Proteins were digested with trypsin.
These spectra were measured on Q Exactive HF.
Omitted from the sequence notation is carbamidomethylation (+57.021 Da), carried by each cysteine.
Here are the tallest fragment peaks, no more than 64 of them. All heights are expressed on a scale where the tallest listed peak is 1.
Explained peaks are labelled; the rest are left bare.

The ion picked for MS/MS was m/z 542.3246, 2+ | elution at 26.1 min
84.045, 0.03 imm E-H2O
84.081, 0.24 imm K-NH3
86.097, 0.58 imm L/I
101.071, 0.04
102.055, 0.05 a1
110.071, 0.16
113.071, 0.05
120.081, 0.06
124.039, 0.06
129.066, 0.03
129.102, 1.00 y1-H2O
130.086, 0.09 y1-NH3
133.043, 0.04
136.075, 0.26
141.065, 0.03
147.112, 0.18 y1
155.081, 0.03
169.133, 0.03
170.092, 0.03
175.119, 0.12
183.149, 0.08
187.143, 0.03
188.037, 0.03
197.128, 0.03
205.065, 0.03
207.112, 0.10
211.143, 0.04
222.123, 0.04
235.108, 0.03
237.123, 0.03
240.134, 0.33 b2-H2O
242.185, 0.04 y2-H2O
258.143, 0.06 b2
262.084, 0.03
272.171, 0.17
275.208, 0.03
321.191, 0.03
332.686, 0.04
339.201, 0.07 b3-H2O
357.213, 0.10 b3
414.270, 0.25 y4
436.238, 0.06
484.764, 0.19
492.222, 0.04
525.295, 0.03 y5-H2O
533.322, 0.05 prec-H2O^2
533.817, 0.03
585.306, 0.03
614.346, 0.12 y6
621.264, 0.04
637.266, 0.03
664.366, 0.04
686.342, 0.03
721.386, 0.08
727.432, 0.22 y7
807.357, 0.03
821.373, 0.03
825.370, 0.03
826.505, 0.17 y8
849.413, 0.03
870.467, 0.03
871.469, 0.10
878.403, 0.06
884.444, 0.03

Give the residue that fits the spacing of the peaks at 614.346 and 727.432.
The gap is 113.086, which matches leucine or isoleucine (L/I), residue mass 113.084.

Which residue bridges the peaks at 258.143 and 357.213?
The spacing comes out at 99.070. That corresponds to valine (V), residue mass 99.068.

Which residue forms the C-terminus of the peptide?
Lysine, symbol K.

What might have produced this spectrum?
EKVLAEPGIK - firm

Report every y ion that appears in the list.
y1, y4, y6, y7 and y8.

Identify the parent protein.
glutathione transferase (100115049, A0A7M6US12), residues 182 to 191.

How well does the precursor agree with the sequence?
From the calculated m/z, 542.3241, an error of +1.0 ppm follows.

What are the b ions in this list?
b2 and b3.